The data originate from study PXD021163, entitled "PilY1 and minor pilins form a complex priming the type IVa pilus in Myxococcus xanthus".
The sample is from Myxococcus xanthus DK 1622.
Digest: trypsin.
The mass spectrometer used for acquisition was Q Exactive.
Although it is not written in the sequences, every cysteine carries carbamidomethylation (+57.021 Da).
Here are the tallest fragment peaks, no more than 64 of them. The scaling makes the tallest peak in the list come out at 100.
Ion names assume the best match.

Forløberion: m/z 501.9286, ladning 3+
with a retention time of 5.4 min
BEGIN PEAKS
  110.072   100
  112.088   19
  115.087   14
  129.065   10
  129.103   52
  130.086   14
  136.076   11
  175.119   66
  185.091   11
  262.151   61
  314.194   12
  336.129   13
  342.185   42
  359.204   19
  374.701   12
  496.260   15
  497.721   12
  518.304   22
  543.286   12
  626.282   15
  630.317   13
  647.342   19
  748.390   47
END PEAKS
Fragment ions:
ion	m/z
imm R-NH3	112.088
y1	175.119
y6^2	374.701
parent-NH3^3	496.260
y4	518.304
b5-NH3	626.282
y5-NH3	630.317
y5	647.342
y6	748.390
Peptide: KQQEELTETNKR
Chance of being right: 0.90
Mods: none
Formula: C61H106N20O24
Calculated monoisotopic mass: 1502.7689 Da
Mass error: -3.3 ppm
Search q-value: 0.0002
Source protein: histidine kinase (MXAN_0712, Q1DEE3)
Protein's organism: Myxococcus xanthus
Order not fixed by the main ion series: K1-L6, T9-K11